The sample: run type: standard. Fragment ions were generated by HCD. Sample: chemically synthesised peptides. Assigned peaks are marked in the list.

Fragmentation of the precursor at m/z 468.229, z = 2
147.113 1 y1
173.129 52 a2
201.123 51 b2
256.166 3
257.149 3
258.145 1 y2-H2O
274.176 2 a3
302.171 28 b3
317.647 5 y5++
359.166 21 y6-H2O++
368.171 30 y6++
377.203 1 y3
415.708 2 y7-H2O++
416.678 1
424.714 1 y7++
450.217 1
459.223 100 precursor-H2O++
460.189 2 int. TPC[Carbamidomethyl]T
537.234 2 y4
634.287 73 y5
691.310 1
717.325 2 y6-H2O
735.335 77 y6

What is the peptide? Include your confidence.
SLTPC[Carbamidomethyl]TEK
Probability correct: 99%
Other candidates: none close